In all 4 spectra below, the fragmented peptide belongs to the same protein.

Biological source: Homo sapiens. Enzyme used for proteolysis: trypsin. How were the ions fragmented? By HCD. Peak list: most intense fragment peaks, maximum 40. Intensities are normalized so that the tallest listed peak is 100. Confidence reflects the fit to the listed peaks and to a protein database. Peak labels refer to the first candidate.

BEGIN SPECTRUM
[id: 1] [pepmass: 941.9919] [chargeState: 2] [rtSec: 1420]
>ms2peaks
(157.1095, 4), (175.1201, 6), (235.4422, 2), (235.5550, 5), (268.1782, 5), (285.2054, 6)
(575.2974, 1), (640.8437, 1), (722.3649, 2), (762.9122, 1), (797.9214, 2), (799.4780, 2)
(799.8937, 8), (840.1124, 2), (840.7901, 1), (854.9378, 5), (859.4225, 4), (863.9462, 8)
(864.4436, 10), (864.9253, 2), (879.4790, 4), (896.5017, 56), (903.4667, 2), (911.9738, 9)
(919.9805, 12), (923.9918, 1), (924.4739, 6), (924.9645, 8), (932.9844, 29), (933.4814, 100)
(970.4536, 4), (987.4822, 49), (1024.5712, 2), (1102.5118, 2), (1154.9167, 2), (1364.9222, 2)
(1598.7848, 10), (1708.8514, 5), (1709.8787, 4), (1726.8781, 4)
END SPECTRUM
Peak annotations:
175.1201,y1
575.2974,y5
722.3649,y6
859.4225,y7
987.4822,y8
1102.5118,y9
1598.7848,y14
799.8937,y14 2+
1726.8781,y15
863.9462,y15 2+
285.2054,b2
896.5017,b8
1024.5712,b9
797.9214,b14 2+
1708.8514,b15
854.9378,b15 2+
157.1095,y1-H2O
970.4536,y8-NH3
268.1782,b2-NH3
879.4790,b8-NH3
932.9844,prec-H2O 2+
933.4814,prec-NH3 2+
864.4436,y15 2+ M+1
Proposed sequence: RKPGTLQDQHFSQANR (confidence 99%)

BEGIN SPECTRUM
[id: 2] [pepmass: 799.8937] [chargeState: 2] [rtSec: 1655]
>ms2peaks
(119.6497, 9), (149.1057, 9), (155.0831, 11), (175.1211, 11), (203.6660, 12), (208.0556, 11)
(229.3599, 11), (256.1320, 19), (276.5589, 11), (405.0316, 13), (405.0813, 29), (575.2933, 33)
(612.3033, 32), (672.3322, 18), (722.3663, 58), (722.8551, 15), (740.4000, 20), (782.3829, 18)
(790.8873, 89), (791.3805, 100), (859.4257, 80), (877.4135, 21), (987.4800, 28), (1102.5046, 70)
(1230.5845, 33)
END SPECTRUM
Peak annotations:
175.1211,y1
575.2933,y5
722.3663,y6
859.4257,y7
987.4800,y8
1102.5046,y9
1230.5845,y10
672.3322,y11 2+
722.8551,y12 2+
155.0831,b2
256.1320,b3
612.3033,b6
877.4135,b8
790.8873,prec-H2O 2+
791.3805,prec-NH3 2+
Proposed sequence: PGTLQDQHFSQANR (confidence 99%)

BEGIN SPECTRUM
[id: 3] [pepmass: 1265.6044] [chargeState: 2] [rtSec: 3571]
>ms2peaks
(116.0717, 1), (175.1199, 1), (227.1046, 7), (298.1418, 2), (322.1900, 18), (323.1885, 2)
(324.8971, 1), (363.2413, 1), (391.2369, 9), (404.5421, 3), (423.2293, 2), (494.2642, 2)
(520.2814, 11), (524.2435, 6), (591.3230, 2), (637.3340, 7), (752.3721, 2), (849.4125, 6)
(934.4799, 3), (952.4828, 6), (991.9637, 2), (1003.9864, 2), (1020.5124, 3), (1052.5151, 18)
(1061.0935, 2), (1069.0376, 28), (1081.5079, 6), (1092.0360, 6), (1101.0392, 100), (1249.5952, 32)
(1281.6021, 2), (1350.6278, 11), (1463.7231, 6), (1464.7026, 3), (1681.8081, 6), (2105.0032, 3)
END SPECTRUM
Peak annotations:
175.1199,y1
322.1900,y2
637.3340,y5
752.3721,y6
1081.5079,y9
1249.5952,y11
1350.6278,y12
1463.7231,y13
1681.8081,y15
1003.9864,y18 2+
1052.5151,y19 2+
1101.0392,y20 2+
524.2435,b5
849.4125,b8
1281.6021,b12
1020.5124,y19-CH4SO 2+
1069.0376,y20-CH4SO 2+
1092.0360,y20-H2O 2+
227.1046,internal EP
298.1418,internal AEP
391.2369,internal PPPV
423.2293,internal PPVE
494.2642,internal PPVEA
520.2814,internal PPPVE
591.3230,internal PPPVEA
Proposed sequence: EAEPPPVEAM[Oxidation]LTPASQNDLSDFR (confidence 99%)

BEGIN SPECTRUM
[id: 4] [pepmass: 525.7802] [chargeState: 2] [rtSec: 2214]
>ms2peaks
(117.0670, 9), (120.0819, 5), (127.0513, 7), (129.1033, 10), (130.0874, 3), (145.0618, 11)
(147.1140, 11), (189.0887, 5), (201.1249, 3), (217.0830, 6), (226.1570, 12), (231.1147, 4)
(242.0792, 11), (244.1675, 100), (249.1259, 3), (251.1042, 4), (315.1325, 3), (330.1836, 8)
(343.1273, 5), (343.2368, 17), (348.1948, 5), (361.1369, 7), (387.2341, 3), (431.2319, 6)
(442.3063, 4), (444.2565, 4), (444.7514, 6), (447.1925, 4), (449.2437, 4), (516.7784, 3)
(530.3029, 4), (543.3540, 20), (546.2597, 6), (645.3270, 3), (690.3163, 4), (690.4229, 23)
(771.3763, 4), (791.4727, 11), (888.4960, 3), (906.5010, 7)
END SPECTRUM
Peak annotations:
147.1140,y1
244.1675,y2
343.2368,y3
442.3063,y4
543.3540,y5
690.4229,y6
791.4727,y7
906.5010,y8
145.0618,b2
361.1369,b4
129.1033,y1-H2O
130.0874,y1-NH3
226.1570,y2-H2O
387.2341,y7-H2O 2+
888.4960,y8-H2O
444.7514,y8-H2O 2+
127.0513,b2-H2O
242.0792,b3-H2O
343.1273,b4-H2O
690.3163,b7-H2O
117.0670,a2
516.7784,prec-H2O 2+
189.0887,internal N[Deamidated]T-CO
201.1249,internal TV
217.0830,internal N[Deamidated]T
231.1147,internal TF-H2O
249.1259,internal TF
330.1836,internal FTV-H2O
348.1948,internal FTV
449.2437,internal TFTV
120.0819,imm(F)
Proposed sequence: GSN[Deamidated]TFTVVPK (confidence 99%)

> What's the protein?
Taperin (TPRN, Q4KMQ1).

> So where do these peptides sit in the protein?
GSNTFTVVPK (497-506), RKPGTLQDQHFSQANR (507-522), PGTLQDQHFSQANR (509-522), EAEPPPVEAMLTPASQNDLSDFR (682-704).

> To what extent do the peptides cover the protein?
In residues: 49 of 711, or 7%.